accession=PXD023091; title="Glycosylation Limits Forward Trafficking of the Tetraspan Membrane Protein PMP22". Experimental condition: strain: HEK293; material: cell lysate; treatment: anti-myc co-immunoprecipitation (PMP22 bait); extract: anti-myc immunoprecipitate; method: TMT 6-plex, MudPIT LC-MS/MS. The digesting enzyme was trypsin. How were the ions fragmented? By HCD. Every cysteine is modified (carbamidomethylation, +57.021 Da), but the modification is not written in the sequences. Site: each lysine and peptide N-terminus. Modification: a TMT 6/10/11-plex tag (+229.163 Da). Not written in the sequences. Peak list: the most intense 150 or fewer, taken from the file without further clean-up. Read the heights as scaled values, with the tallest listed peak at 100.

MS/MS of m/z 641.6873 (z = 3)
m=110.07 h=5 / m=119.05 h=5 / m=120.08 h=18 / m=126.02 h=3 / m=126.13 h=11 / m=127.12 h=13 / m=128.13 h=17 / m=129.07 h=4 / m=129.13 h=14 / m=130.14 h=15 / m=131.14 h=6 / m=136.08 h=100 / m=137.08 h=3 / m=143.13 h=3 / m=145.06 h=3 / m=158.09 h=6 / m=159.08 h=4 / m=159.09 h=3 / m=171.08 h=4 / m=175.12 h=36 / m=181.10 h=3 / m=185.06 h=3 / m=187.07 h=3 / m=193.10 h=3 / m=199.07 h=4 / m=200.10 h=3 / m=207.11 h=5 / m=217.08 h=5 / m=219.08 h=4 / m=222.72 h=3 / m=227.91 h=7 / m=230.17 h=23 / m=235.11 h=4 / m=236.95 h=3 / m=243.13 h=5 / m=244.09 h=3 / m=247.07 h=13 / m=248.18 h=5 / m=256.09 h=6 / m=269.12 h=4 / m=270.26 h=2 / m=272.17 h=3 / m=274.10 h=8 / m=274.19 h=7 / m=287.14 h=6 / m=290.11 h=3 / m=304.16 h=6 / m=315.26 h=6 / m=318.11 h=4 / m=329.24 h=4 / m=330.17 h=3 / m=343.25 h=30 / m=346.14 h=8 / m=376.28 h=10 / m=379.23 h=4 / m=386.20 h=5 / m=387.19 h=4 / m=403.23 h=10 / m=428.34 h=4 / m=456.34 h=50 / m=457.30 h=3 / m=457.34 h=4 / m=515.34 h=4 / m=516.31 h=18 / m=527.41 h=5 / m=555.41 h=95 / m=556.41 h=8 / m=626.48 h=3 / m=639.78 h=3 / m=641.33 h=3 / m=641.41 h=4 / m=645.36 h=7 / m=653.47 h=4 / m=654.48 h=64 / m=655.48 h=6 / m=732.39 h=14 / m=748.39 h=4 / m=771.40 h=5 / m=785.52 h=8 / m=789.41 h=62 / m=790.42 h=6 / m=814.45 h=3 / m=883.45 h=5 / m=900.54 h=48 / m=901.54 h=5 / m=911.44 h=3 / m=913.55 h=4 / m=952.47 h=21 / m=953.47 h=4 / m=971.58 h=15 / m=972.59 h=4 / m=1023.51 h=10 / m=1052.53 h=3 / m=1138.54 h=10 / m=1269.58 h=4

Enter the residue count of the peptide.
Residue count: 15.

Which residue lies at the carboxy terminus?
Arginine (R).

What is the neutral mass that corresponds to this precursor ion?
Mass (neutral) 1922.040 Da, computed as (m/z − 1.00728) × 3.

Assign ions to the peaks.
y1 at 175.12, y2 at 304.16, y3 at 403.23, y4 at 516.31, y5 at 645.36, y6 at 732.39, y7 at 789.41, y8 at 952.47, y9 at 1023.51, y10 at 1138.54, y11 at 1269.58, b1 at 343.25, b2 at 456.34, b3 at 555.41, b4 at 654.48, b5 at 785.52, b6 at 900.54, b7 at 971.58, y1-NH3 at 158.09, y2-NH3 at 287.14, y3-NH3 at 386.20, y7-H2O at 771.40, a1 at 315.26, a2 at 428.34, a3 at 527.41, a4 at 626.48, int. GS at 145.06, int. DA-CO at 159.08, int. DA at 187.07, int. SE-H2O at 199.07, int. AY-CO at 207.11, int. SE at 217.08, int. MD-CO at 219.08, int. AY at 235.11, int. EL at 243.13, int. MD at 247.07, int. GSE-H2O at 256.09, int. GSE at 274.10, int. MDA at 318.11, int. SEL at 330.17, int. VMD at 346.14, int. GSEL at 387.19, imm Y at 136.08, tag ion at 230.17, reporter at 126.13, reporter at 127.12, reporter at 128.13, reporter at 129.13, reporter at 130.14, reporter at 131.14, imm Y M+1 at 137.08, b2 M+1 at 457.34, b3 M+1 at 556.41, b4 M+1 at 655.48, y7 M+1 at 790.42, b6 M+1 at 901.54, y8 M+1 at 953.47, b7 M+1 at 972.59

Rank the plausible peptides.
IIVVMDAYGSELVER, secure, 99%

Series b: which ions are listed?
b1, b2, b3, b4, b5, b6 and b7.

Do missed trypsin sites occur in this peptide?
Missed cleavages: none.

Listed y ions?
y1, y2, y3, y4, y5, y6, y7, y8, y9, y10 and y11.